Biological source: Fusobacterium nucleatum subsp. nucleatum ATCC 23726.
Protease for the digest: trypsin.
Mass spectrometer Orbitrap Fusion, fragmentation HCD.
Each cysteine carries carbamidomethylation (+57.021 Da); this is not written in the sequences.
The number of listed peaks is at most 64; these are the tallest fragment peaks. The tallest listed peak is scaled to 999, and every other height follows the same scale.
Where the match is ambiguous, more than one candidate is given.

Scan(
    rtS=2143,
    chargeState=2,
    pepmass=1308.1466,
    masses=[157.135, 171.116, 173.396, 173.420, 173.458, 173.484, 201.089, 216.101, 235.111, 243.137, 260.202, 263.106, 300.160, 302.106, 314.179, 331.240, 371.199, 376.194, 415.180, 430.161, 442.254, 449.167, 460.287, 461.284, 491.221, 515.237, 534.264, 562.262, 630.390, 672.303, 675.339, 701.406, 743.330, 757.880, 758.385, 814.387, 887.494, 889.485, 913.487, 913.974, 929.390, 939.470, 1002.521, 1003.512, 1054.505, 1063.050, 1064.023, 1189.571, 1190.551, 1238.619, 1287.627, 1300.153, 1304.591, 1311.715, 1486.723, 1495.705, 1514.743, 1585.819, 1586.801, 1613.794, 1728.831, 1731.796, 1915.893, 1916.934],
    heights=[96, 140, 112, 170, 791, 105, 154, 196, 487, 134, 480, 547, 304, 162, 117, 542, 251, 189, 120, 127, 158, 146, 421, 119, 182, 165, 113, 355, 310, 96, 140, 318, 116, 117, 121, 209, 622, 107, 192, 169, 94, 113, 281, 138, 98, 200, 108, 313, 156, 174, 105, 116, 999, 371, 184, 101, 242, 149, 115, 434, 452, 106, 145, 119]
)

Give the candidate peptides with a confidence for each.
  DFLDALDENRDPLVDGEAGLEAIK (very high, 99%)

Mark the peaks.
  1304.591 b11
  887.494 y9
  263.106 b2
  331.240 y3
  235.111 a2
  260.202 y2
  1728.831 b15
  1613.794 b14
  460.287 y4
  1311.715 y13
  562.262 b5
  1189.571 b10
  630.390 y6
  300.160 internal-LDA
  1002.521 y10
  371.199 internal-EAGL
  1514.743 b13
  1063.050 y20(2+)
  913.487 y17(2+)
  376.194 b3
  491.221 b4
  201.089 internal-EA
  675.339 b6
  171.116 internal-GL
  243.137 internal-LE
  758.385 b13(2+)+i
  757.880 b13(2+)
  534.264 a5

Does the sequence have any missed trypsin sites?
Number missed: 1, directly after R10.

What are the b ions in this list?
b2, b3, b4, b5, b6, b10, b11, b13, b14 and b15.

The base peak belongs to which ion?
Ion b11 is the peak at m/z 1304.591: the first 11 residues (DFLDALDENRD), charge 1+.